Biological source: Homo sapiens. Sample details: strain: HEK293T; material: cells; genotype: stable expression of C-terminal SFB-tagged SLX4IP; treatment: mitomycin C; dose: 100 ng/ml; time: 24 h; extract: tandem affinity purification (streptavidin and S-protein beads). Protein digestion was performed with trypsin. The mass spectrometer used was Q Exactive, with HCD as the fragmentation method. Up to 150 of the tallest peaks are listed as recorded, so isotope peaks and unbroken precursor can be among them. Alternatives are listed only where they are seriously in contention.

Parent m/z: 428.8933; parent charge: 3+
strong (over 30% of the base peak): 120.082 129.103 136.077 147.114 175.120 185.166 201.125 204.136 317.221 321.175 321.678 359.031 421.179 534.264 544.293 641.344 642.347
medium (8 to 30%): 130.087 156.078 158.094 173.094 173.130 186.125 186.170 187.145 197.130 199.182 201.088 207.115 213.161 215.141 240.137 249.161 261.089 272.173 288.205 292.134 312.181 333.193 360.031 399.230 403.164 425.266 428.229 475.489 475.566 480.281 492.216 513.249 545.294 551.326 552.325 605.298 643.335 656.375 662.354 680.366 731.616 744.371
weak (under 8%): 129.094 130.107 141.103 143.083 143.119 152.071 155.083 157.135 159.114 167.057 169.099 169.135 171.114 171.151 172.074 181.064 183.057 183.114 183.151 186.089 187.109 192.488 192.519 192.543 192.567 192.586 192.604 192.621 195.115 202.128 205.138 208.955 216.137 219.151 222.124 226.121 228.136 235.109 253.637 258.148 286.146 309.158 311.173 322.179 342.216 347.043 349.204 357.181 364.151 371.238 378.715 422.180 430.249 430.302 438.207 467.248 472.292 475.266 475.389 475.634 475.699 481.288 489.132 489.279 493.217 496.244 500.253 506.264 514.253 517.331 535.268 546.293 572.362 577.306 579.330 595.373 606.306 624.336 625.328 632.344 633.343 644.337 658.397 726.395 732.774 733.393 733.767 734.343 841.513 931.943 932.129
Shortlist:
1. M(diox)KEIAEAYLGK | 85%
Formula: C56H93N13O19S
Error: +11.6 ppm
Intensity explained: 30%
Bonds covered: 9 of 10
Protein: Heat shock cognate 71 kDa protein (HSPA8, P11142)
Location: 127-137
Precursor neutral mass: 1283.658 Da
Residues whose order the peaks leave open: M1-K2
Assignments:
mz,ion
147.114,y1
204.136,y2
317.221,y3
159.114,y3++
480.281,y4
551.326,y5
680.366,y6
292.134,b2
421.179,b3
534.264,b4
605.298,b5
734.343,b6
129.103,y1-H2O
130.087,y1-NH3
186.125,y2-H2O
187.109,y2-NH3
662.354,y6-H2O
733.393,y7-H2O
403.164,b3-H2O
577.306,a5
364.151,EAY internal
136.077,Imm-Y
130.107,y1-H2O isotope
205.138,y2 isotope
422.180,b3 isotope
481.288,y4 isotope
535.268,b4 isotope
552.325,y5 isotope
606.306,b5 isotope